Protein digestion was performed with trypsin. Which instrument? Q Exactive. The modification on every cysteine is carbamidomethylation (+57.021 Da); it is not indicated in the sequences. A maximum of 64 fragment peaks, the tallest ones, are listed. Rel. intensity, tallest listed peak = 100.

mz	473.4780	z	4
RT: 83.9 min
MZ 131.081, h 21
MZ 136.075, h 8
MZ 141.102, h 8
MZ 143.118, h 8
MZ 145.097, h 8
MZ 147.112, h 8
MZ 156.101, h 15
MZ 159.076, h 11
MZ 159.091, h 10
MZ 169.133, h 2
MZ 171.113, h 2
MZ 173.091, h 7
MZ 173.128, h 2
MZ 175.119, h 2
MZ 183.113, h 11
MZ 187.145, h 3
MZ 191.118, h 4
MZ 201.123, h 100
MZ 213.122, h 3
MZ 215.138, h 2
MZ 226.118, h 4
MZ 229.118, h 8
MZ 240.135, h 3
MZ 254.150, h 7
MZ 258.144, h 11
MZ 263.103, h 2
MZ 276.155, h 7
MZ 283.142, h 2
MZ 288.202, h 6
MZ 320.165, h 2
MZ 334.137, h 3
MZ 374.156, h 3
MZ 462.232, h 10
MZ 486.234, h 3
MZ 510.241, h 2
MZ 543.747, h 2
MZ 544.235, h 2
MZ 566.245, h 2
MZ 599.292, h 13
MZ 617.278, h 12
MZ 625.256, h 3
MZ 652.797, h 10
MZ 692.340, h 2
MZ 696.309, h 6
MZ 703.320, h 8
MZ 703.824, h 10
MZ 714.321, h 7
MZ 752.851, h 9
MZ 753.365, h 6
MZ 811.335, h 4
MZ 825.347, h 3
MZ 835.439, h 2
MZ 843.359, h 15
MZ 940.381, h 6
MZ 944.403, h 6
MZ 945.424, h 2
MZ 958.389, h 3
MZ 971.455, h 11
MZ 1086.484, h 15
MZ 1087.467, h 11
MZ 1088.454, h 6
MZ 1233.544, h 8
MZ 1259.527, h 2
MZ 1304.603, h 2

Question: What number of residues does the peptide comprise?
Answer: Length: 16 residues.

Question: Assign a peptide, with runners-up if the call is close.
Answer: DISAVTAFDKEDHWEK 0.99

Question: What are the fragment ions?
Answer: 201.123 -> a2 | 131.081 -> SA-CO internal | 1086.484 -> y8 | 843.359 -> y6 | 599.292 -> y4 | 617.278 -> y9(2+) | 159.076 -> SA internal | 258.144 -> y2-H2O | 971.455 -> y7 | 159.091 -> W immonium | 652.797 -> y10(2+) | 703.824 -> y11(2+) 13C | 462.232 -> y3 | 752.851 -> y12(2+) | 147.112 -> y1 | 145.097 -> TA-CO internal | 1233.544 -> y9 | 143.118 -> AV-CO internal | 229.118 -> b2 | 703.320 -> y11(2+) | 173.091 -> TA internal | 276.155 -> y2 | 714.321 -> y5 | 696.309 -> y5-H2O | 486.234 -> y7(2+) | 825.347 -> y6-H2O | 334.137 -> AFD internal | 543.747 -> y8(2+) | 171.113 -> AV internal | 263.103 -> FD internal

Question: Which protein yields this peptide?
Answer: Large ribosomal subunit protein mL46 (MEDL_8385, A0A8S3QBV8), residues 107 to 122.

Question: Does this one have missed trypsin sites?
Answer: Yes; the enzyme missed 1, after K10.

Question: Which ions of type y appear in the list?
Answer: y1, y2, y3, y4, y5, y6, y7, y8, y9, y10, y11 and y12.